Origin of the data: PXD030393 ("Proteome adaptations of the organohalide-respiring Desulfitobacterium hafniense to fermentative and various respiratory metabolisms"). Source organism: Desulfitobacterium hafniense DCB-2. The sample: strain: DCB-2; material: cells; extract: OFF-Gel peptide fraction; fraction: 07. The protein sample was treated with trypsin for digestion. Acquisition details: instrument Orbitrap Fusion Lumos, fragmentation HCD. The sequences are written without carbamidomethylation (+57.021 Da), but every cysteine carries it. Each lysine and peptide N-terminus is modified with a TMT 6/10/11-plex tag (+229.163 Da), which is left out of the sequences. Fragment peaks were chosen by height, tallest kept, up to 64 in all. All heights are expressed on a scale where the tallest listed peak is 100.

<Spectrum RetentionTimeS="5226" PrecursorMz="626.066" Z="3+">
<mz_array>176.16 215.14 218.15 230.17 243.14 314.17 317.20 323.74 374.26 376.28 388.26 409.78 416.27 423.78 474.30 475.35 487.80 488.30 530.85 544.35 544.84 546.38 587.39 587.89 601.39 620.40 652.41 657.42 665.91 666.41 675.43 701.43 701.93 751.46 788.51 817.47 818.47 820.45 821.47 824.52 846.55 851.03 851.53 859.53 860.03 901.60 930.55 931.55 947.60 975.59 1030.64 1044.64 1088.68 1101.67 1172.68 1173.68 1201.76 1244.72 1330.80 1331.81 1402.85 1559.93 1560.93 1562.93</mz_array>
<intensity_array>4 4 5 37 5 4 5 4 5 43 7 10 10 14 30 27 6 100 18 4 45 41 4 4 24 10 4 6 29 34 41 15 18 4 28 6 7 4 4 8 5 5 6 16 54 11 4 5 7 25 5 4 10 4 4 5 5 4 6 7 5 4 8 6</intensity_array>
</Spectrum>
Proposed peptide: SKTAEILEAVK
Assignment confidence: near certain, 99%
Other possibilities: none found
PTMs: only the fixed ones; Calculated monoisotopic mass: 1875.1649 Da; Share of listed intensity explained: 70%; Cleavages seen: 9 of 10; Source protein: Large ribosomal subunit protein bL12 (rplL, B8G1V3); Organism: Desulfitobacterium hafniense
Explained peaks: 215.14: int(EI-CO), 230.17: whole tag, 243.14: int(EI), 314.17: int(AEI), 317.20: b1, 376.28: y1, 388.26: b3^2+, 423.78: b4^2+, 475.35: y2, 488.30: b5^2+, 544.84: b6^2+, 546.38: y3, 601.39: b7^2+, 620.40: prec-NH3^3+, 657.42: y4-H2O, 665.91: b8^2+, 666.41: b8^2+ isotope, 675.43: y4, 701.43: b9^2+, 701.93: b9^2+ isotope, 788.51: y5, 846.55: b4, 901.60: y6, 947.60: a5, 975.59: b5, 1030.64: y7, 1088.68: b6, 1101.67: y8, 1201.76: b7, 1330.80: b8, 1331.81: b8 isotope